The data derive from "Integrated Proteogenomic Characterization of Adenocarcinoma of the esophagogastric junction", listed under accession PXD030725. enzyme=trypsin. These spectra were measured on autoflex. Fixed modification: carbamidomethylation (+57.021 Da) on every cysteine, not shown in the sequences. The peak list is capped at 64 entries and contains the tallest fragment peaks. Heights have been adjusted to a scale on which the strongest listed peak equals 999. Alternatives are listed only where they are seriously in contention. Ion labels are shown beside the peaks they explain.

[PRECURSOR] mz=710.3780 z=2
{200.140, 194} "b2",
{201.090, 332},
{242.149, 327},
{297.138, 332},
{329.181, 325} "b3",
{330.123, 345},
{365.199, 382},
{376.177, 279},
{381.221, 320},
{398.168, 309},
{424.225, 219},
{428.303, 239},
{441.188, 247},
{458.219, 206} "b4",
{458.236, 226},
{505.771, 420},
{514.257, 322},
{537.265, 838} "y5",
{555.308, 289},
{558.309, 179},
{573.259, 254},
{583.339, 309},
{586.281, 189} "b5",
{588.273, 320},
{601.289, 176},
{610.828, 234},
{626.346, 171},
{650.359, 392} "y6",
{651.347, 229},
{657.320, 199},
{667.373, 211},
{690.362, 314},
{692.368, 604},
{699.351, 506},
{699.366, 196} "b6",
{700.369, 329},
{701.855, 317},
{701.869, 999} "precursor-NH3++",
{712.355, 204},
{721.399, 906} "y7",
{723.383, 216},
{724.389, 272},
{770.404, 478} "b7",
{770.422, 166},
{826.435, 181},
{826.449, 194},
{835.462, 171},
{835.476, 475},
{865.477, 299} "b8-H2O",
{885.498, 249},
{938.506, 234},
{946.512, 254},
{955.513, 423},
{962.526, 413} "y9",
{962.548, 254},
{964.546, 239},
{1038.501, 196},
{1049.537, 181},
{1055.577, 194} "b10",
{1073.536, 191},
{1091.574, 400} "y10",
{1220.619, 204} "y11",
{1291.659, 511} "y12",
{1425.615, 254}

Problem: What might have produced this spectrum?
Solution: KAEEQLALATSMK
Estimated confidence: 99%

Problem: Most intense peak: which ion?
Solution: m/z: 701.869 | Ion: precursor-NH3++ | Description: the whole peptide after loss of ammonia